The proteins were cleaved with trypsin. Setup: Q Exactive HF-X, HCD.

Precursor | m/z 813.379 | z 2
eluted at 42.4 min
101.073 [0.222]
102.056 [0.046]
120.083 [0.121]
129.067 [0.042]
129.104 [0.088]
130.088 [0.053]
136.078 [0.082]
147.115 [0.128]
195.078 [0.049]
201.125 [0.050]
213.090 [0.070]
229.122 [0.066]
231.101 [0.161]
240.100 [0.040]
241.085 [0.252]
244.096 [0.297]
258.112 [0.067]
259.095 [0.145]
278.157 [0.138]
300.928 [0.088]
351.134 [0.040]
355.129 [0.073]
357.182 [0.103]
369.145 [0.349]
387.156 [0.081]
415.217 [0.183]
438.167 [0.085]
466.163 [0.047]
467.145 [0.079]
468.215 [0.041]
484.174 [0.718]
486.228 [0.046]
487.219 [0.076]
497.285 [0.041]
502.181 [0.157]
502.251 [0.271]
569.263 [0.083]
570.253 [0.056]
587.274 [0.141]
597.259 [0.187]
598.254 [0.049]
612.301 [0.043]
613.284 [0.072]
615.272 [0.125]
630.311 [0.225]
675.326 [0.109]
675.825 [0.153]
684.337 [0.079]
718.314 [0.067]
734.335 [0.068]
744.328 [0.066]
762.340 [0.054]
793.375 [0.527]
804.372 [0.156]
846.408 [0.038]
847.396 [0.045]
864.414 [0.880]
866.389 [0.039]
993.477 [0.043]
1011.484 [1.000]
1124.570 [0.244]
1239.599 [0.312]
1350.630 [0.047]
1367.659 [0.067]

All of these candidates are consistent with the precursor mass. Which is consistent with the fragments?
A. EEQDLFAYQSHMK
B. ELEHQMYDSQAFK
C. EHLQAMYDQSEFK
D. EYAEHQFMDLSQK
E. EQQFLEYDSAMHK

Candidate A.

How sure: 99%
Peak assignments: y8 (1011.484) | y7 (864.414) | b4-H2O (484.174) | y6 (793.375) | b3-H2O (369.145) | y10 (1239.599) | int(QD) (244.096) | y4 (502.251) | b2-H2O (241.085) | y9 (1124.570) | y5 (630.311) | immonium Q (101.073) | b5-H2O (597.259) | y3 (415.217) | a2 (231.101) | b4 (502.181) | precursor-H2O(2+) (804.372) | y11-NH3(2+) (675.825) | b2 (259.095) | a5 (587.274) | y2 (278.157) | y1 (147.115) | b5 (615.272) | immonium F (120.083) | y11-H2O(2+) (675.326) | int(QDL) (357.182) | y1-H2O (129.104) | immonium Y (136.078) | b3 (387.156) | y11(2+) (684.337) | y5-NH3 (613.284) | int(EQ) (258.112) | y11 (1367.659) | b6-H2O (744.328) | int(DL) (229.122) | b6 (762.340) | y1-NH3 (130.088) | int(DL-CO) (201.125) | y11-NH3 (1350.630) | int(EQDL) (486.228) | a1 (102.056) | y8-H2O (993.477) | y5-H2O (612.301) | int(EQ-H2O) (240.100) | y7-H2O (846.408)